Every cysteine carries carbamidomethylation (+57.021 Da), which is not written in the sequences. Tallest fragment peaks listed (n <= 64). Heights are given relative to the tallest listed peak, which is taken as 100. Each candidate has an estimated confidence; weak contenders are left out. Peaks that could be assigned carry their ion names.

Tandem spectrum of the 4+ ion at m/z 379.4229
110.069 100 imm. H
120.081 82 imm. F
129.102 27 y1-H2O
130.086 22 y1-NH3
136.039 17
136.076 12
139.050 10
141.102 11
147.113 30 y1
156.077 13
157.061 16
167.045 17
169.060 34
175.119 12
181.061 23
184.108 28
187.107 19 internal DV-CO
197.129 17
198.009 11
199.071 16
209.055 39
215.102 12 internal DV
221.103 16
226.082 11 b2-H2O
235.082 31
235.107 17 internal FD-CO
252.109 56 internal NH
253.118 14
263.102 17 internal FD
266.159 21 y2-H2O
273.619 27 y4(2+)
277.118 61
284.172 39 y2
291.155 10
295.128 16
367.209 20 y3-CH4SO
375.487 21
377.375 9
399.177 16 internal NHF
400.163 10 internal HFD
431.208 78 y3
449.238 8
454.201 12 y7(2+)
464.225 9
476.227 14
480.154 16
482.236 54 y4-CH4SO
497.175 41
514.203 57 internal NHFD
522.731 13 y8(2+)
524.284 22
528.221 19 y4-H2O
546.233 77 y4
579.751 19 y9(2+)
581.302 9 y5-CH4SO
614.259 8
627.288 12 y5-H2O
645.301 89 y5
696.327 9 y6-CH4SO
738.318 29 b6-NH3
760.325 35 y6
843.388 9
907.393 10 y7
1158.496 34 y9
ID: NELNHFDVDM(+15.99)HK (prob. 0.99)
Formula: C64H95N19O22S
Precursor error: +0.3 ppm
Cleavages seen: 9 of 11
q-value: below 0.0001
Organism: Sordaria macrospora
Stretches of unproven order: N1-L3

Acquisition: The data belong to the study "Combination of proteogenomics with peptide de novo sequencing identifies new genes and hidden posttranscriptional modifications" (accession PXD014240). organism=Sordaria macrospora. The sample: strain: R19027 (wild type); genotype: wild type; genome: PRJNA391581; material: mycelium; time: 7 days; medium: BMM liquid medium; method: trypsin digestion, pH 8. The proteins underwent trypsin digestion.